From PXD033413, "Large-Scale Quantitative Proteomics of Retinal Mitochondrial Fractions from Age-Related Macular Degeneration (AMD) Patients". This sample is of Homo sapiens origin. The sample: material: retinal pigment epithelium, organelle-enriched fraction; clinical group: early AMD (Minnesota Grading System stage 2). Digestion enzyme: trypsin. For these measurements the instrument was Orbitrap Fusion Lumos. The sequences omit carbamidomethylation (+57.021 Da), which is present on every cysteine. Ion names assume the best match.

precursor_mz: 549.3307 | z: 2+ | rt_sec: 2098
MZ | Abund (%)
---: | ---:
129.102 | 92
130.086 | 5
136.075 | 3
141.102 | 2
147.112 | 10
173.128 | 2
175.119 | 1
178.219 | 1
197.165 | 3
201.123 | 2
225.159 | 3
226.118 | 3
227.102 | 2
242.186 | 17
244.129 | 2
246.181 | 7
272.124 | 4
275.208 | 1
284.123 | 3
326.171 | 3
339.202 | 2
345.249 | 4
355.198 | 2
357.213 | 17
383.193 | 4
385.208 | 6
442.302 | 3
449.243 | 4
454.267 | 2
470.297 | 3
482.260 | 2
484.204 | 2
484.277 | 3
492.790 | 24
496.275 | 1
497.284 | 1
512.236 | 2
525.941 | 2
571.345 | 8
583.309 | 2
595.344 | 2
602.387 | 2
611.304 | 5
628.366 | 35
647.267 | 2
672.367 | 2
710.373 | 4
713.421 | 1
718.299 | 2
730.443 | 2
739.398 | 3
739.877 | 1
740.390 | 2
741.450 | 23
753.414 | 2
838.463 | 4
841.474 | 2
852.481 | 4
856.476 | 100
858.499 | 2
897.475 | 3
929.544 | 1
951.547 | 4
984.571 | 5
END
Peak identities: 147.112 y1, 246.181 y2, 345.249 y3, 571.345 y5, 628.366 y6, 741.450 y7, 856.476 y8, 984.571 y9, 492.790 y9^2, 242.186 b2, 357.213 b3, 470.297 b4, 753.414 b7, 852.481 b8, 951.547 b9, 129.102 y1-18, 130.086 y1-17, 838.463 y8-18, 484.277 y9-17^2, 225.159 b2-17, 339.202 b3-18, 442.302 a4, 227.102 internal-PE, 244.129 internal-KD, 284.123 internal-GPE, 326.171 internal-PEV, 383.193 internal-DIGP
Ranking: {"LKDIGPEVVK": "99%"}
PTMs: none
Calculated monoisotopic mass: 1096.6492 Da
Precursor error: -2.2 ppm
Share of listed intensity explained: 82%
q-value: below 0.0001
Observed mass: 1096.647 Da
Residues whose order the peaks leave open: P6-E7
Another precursor seems to contribute: APGAEEYAQQDVLKK [z=3] - 226.118 b3, 275.208 y2, 602.387 y5, 718.299 b7, 730.443 y6, 858.499 y7, 929.544 y8